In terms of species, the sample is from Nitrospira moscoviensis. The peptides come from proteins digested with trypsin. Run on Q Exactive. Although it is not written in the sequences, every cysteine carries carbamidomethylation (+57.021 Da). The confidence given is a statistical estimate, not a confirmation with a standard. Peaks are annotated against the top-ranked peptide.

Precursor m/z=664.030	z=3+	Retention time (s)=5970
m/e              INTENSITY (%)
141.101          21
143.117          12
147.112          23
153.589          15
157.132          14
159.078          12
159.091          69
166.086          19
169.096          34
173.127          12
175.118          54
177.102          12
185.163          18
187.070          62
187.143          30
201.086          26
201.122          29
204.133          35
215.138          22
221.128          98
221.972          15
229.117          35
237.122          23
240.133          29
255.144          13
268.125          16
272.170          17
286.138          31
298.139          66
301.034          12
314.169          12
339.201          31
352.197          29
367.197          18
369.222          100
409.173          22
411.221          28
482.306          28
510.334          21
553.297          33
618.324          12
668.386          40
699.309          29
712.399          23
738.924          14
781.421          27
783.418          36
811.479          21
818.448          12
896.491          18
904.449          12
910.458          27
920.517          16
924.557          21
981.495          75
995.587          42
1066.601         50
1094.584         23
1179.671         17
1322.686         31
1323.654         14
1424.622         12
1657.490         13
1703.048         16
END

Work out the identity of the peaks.
mz,ion
175.118,y(1)
272.170,y(2)
369.222,y(3)
482.306,y(4)
668.386,y(5)
783.418,y(6)
896.491,y(7)
781.421,b(7)
910.458,b(8)
981.495,b(9)
1094.584,b(10)
1322.686,b(12)
255.144,y(2)-NH3
352.197,y(3)-NH3
157.132,a(2)
314.169,internal-EAL
159.091,Imm-W

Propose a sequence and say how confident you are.
1. ALRPDIDEALLDWLPPR [very strong, 99%]
Looks chimeric with: EGVVEPAELAALVSDHLLK [z=3] - y(1) 147.112, b(2) 187.070, b(3) 286.138, y(4) 510.334, y(6) 712.399, y(9) 995.587